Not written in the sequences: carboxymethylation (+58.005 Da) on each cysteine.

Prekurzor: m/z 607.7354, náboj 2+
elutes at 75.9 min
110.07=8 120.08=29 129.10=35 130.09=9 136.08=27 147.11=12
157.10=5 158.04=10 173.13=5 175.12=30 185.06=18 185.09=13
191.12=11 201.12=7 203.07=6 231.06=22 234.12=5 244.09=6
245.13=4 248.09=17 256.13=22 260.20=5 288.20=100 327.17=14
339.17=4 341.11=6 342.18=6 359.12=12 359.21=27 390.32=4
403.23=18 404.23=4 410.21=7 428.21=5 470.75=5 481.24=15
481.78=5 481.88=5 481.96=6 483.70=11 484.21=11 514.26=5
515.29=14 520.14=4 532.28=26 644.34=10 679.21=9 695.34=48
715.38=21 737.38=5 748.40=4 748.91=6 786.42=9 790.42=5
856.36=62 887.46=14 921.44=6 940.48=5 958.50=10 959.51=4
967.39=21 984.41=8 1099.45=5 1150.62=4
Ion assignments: {"136.08": "imm(Y)", "175.12": "y1", "203.07": "a2", "231.06": "b2", "244.09": "internal DQ", "288.20": "y2", "339.17": "y5-H2O++", "341.11": "b3-H2O", "359.12": "b3", "403.23": "y3", "483.70": "y7-H2O++", "484.21": "y7-H2O++ 13C", "514.26": "y4-H2O", "520.14": "b4", "532.28": "y4", "695.34": "y5", "856.36": "y6", "967.39": "y7-NH3", "984.41": "y7", "1099.45": "y8"}
Match: N(deam)DQCYEDIR, 98%
PTMs: deamidation on N1; Elemental formula: C48H71N13O22S; Calculated monoisotopic mass: 1213.4557 Da; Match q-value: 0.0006; Observed mass: 1213.456 Da; Order not shown by the fragments: none

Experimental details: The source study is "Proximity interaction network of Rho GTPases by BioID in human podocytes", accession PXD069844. Taxonomy: Homo sapiens. Experimental condition: material: immortalized podocytes, streptavidin pulldown; treatment: BioID bait Rac1; genotype: nucleotide-free mutant. Protease for the digest: trypsin. For these measurements the instrument was Orbitrap Fusion.